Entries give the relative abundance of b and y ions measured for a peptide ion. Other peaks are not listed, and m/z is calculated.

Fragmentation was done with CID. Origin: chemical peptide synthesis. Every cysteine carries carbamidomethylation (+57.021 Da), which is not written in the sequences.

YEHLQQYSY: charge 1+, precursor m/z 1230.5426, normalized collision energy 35
430.172 : 9.8 b3;
432.177 : 0.6 y3;
543.256 : 14.7 b4;
560.235 : 3.7 y4;
671.315 : 34.9 b5;
688.294 : 8.7 y5;
799.373 : 57.6 b6;
801.378 : 3.7 y6;
938.437 : 47.5 y7;
962.437 : 100.0 b7;
1049.469 : 51.9 b8;
1067.479 : 3.7 y8

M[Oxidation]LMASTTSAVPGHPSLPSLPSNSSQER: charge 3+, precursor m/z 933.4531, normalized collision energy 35
261.127 : 0.1 b2;
304.162 : 0.1 y2;
392.167 : 4.9 b3;
404.183 : 0.1 y7^2+;
432.220 : 0.2 y3;
452.710 : 0.4 y8^2+;
463.204 : 2.7 b4;
519.252 : 1.0 y4;
550.236 : 0.9 b5;
601.294 : 2.2 y11^2+;
606.284 : 1.0 y5;
651.284 : 1.4 b6;
699.331 : 0.7 b14^2+;
701.352 : 0.4 y13^2+;
720.327 : 0.5 y6;
749.878 : 2.7 y14^2+;
752.332 : 1.6 b7;
799.389 : 2.5 b16^2+;
807.359 : 1.1 y7;
818.408 : 0.7 y15^2+;
839.364 : 2.9 b8;
846.919 : 3.4 y16^2+;
847.916 : 2.1 b17^2+;
891.432 : 0.8 b18^2+;
895.445 : 100.0 y17^2+;
904.412 : 10.5 y8;
910.401 : 2.6 b9;
944.979 : 8.0 y18^2+;
980.498 : 13.4 y19^2+;
996.500 : 0.6 b20^2+;
1009.469 : 12.7 b10;
1017.496 : 1.0 y9;
1024.014 : 13.9 y20^2+;
1074.538 : 14.9 y21^2+;
1097.038 : 0.2 b22^2+;
1104.528 : 1.1 y10;
1106.522 : 2.0 b11;
1125.062 : 13.2 y22^2+;
1140.554 : 1.0 b23^2+;
1163.543 : 0.5 b12;
1168.578 : 25.1 y23^2+;
1184.070 : 0.4 b24^2+;
1201.581 : 6.9 y11;
1204.096 : 31.1 y24^2+;
1248.099 : 1.3 b25^2+;
1269.616 : 23.4 y25^2+;
1300.602 : 1.1 b13;
1312.620 : 0.3 b26^2+;
1314.665 : 0.8 y12;
1397.655 : 0.2 b14;
1401.697 : 0.3 y13;
1484.687 : 0.3 b15;
1498.750 : 3.3 y14;
1597.771 : 1.0 b16;
1635.808 : 0.1 y15;
1692.830 : 0.2 y16;
1781.856 : 0.1 b18;
1789.883 : 0.5 y17;
1894.940 : 0.1 b19

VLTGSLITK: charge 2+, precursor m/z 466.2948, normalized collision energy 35
147.113 : 0.6 y1;
213.160 : 26.6 b2;
248.160 : 1.8 y2;
281.184 : 0.2 y5^2+;
309.695 : 0.1 y6^2+;
314.207 : 5.4 b3;
360.219 : 2.3 y7^2+;
361.245 : 1.0 y3;
371.229 : 0.6 b4;
416.761 : 2.2 y8^2+;
474.329 : 0.8 y4;
561.361 : 1.6 y5;
571.345 : 0.6 b6;
618.382 : 10.4 y6;
684.429 : 1.5 b7;
719.430 : 100.0 y7;
785.477 : 1.8 b8;
832.514 : 2.6 y8

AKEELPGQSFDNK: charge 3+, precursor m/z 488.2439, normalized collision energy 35
147.113 : 0.3 y1;
165.095 : 0.1 b3^2+;
188.595 : 0.1 y3^2+;
200.139 : 2.7 b2;
261.156 : 9.8 y2;
262.129 : 2.0 y4^2+;
286.158 : 1.9 b5^2+;
305.645 : 0.2 y5^2+;
329.182 : 1.0 b3;
334.684 : 8.6 b6^2+;
363.195 : 6.5 b7^2+;
376.183 : 6.1 y3;
398.185 : 0.2 y7^2+;
446.712 : 100.0 y8^2+;
458.225 : 9.5 b4;
470.740 : 22.1 b9^2+;
503.254 : 10.8 y9^2+;
523.251 : 17.9 y4;
544.275 : 2.0 b10^2+;
567.775 : 0.8 y10^2+;
571.309 : 64.7 b5;
601.788 : 4.1 b11^2+;
610.283 : 43.5 y5;
632.296 : 8.7 y11^2+;
658.810 : 1.4 b12^2+;
668.361 : 0.6 b6;
696.344 : 0.7 y12^2+;
725.383 : 7.0 b7;
738.342 : 3.3 y6;
795.363 : 4.6 y7;
853.441 : 3.9 b8;
892.416 : 2.1 y8;
940.473 : 0.6 b9;
1005.500 : 0.1 y9;
1202.569 : 0.1 b11

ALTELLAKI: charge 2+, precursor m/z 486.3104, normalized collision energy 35
185.128 : 4.7 b2;
260.197 : 7.5 y2;
279.205 : 0.1 y5^2+;
286.176 : 1.5 b3;
331.234 : 4.9 y3;
394.250 : 3.2 y7^2+;
415.219 : 3.2 b4;
420.763 : 100.0 b8^2+;
444.318 : 3.8 y4;
450.792 : 1.1 y8^2+;
528.303 : 9.9 b5;
557.402 : 2.0 y5;
641.387 : 13.0 b6;
686.445 : 2.3 y6;
712.424 : 32.9 b7;
787.492 : 11.5 y7;
840.519 : 63.9 b8;
900.576 : 0.1 y8

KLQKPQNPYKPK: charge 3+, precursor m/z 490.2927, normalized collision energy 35
147.113 : 0.4 y1;
242.186 : 4.0 b2;
244.166 : 7.7 y2;
268.166 : 0.1 y4^2+;
298.200 : 0.1 b5^2+;
316.692 : 2.8 y5^2+;
362.229 : 1.1 b6^2+;
370.245 : 3.8 b3;
372.261 : 0.9 y3;
373.713 : 0.6 y6^2+;
419.251 : 2.4 b7^2+;
437.743 : 0.3 y7^2+;
467.777 : 1.3 b8^2+;
486.269 : 1.7 y8^2+;
498.340 : 2.4 b4;
535.324 : 2.2 y4;
549.309 : 4.6 b9^2+;
550.317 : 7.7 y9^2+;
595.393 : 0.8 b5;
613.356 : 19.0 b10^2+;
614.346 : 28.9 y10^2+;
632.377 : 16.9 y5;
661.883 : 35.1 b11^2+;
670.888 : 100.0 y11^2+;
723.451 : 1.5 b6;
746.420 : 4.2 y6;
837.494 : 2.2 b7;
874.478 : 0.3 y7;
934.547 : 0.1 b8;
971.531 : 5.0 y8;
1097.610 : 4.3 b9;
1099.626 : 1.1 y9;
1225.705 : 0.1 b10;
1227.684 : 0.1 y10